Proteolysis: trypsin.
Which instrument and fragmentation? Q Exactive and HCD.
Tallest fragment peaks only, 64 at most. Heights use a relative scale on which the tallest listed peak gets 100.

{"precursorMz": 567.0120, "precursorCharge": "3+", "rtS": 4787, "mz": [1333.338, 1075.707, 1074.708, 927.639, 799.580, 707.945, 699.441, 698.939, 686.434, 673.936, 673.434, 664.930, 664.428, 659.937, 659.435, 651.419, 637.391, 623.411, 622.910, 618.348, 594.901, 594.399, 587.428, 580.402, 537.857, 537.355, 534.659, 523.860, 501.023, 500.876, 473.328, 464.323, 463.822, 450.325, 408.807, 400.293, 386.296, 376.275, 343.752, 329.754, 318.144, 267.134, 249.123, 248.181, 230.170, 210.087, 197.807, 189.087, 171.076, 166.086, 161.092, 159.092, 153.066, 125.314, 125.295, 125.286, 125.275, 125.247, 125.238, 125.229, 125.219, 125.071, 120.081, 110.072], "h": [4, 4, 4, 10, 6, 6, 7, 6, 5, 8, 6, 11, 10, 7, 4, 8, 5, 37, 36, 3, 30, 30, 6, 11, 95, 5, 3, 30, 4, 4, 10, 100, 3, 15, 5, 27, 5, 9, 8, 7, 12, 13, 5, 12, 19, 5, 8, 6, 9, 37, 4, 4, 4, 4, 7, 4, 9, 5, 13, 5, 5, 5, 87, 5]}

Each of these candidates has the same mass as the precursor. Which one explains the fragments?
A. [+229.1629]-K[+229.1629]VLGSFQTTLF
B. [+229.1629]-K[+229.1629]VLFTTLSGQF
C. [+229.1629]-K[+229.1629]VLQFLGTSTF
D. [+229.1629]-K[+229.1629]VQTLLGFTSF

Answer: C
Counting the matched b and y ions gives 5 for A, 5 for B, 13 for C and 4 for D.

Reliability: very strong, 99%
Peak annotations: 120.081 imm F | 161.092 TS-CO internal | 166.086 y1 | 171.076 TS-H2O internal | 189.087 TS internal | 230.170 cleaved tag | 249.123 y2-H2O | 267.134 y2 | 343.752 b2²⁺ | 400.293 b3²⁺ | 464.323 b4²⁺ | 537.857 b5²⁺ | 587.428 b1 | 594.399 b6²⁺ | 594.901 b6²⁺ M+1 | 622.910 b7²⁺ | 623.411 b7²⁺ M+1 | 664.428 b8-H2O²⁺ | 664.930 b8-H2O²⁺ M+1 | 673.434 b8²⁺ | 673.936 b8²⁺ M+1 | 707.945 b9-H2O²⁺ | 799.580 b3 | 927.639 b4 | 1074.708 b5 | 1075.707 b5 M+1